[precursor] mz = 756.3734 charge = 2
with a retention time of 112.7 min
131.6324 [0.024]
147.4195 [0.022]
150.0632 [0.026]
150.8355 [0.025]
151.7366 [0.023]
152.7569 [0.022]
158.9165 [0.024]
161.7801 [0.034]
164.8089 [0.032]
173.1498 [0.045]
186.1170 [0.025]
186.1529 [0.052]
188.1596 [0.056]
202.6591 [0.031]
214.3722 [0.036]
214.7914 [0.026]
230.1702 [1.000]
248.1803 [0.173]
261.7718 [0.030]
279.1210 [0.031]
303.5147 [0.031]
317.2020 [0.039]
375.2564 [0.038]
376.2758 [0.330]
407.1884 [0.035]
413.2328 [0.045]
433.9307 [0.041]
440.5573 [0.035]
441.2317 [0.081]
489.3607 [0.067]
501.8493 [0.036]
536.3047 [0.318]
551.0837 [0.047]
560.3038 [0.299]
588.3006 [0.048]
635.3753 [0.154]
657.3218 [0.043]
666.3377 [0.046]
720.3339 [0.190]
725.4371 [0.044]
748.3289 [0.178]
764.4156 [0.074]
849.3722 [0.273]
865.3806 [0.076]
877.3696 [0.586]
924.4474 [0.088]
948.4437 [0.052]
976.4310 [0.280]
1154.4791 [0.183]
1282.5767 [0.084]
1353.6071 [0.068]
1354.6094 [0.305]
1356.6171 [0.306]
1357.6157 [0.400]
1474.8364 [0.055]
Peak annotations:
* 230.17 = tag ion
* 376.28 = y1
* 413.23 = a3
* 441.23 = b3
* 536.30 = y2
* 560.30 = a4
* 588.30 = b4
* 635.38 = y3
* 720.33 = a5
* 748.33 = b5
* 764.42 = y4
* 849.37 = a6
* 877.37 = b6
* 924.45 = y5
* 948.44 = a7
* 976.43 = b7
Peptide call: [TMT6plex]-D[Dehydrated]GGFC[Carbamidomethyl]EVC[Carbamidomethyl]K[TMT6plex] (85%)
Chemical formula: C59[13C]8H104N14[15N]2O19S2 | Monoisotopic mass: 1510.7314 Da | Error: +0.5 ppm | Explained intensity: 60% | Protein: Prosaposin (PSAP, P07602) | Protein positions: 405-413 | Measured neutral mass: 1510.732 Da | Order not fixed by the main ion series: D1-G3

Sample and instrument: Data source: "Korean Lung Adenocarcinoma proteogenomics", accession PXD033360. Organism(s): Homo sapiens. Digested with trypsin. These are HCD spectra acquired on Q Exactive.